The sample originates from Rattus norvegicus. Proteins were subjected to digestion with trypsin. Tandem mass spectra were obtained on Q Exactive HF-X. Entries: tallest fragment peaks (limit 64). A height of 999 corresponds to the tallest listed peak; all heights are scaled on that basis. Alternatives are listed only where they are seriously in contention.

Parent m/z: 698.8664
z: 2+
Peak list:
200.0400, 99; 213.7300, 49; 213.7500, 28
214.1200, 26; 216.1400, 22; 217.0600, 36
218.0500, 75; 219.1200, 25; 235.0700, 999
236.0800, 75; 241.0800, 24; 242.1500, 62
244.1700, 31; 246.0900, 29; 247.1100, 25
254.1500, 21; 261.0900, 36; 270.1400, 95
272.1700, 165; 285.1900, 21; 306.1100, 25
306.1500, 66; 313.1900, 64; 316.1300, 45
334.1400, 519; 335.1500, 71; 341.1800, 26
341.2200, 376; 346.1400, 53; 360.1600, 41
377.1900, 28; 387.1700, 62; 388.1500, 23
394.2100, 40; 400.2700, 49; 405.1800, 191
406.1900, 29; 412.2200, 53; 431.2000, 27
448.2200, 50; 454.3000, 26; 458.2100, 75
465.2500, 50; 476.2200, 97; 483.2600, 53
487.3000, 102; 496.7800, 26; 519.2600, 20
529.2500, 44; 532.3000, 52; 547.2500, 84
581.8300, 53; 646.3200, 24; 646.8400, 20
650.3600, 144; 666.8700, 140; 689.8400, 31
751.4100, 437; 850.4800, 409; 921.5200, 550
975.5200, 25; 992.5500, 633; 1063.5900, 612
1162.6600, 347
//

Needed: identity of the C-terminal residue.
Arginine, symbol R.

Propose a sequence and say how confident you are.
SM(+15.99)VAAAVTYSKPR
Reliability: 99%

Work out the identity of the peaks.
* 272.17 = y2
* 400.27 = y3
* 487.30 = y4
* 650.36 = y5
* 751.41 = y6
* 850.48 = y7
* 921.52 = y8
* 992.55 = y9
* 496.78 = y9 2+
* 1063.59 = y10
* 532.30 = y10 2+
* 1162.66 = y11
* 581.83 = y11 2+
* 235.07 = b2
* 334.14 = b3
* 405.18 = b4
* 476.22 = b5
* 547.25 = b6
* 646.32 = b7
* 975.52 = y9-NH3
* 646.84 = y12-NH3 2+
* 217.06 = b2-H2O
* 316.13 = b3-H2O
* 341.18 = b4-CH4SO
* 387.17 = b4-H2O
* 412.22 = b5-CH4SO
* 458.21 = b5-H2O
* 483.26 = b6-CH4SO
* 529.25 = b6-H2O
* 306.15 = a3
* 448.22 = a5
* 519.26 = a6
* 666.87 = precursor-CH4SO 2+
* 214.12 = int(AAA)
* 242.15 = int(VAA)
* 247.11 = int(M(+15.99)V)
* 313.19 = int(SKP)

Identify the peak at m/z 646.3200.
Peak m/z 646.3200 -> b7: the first 7 residues (SMVAAAV), charge 1+.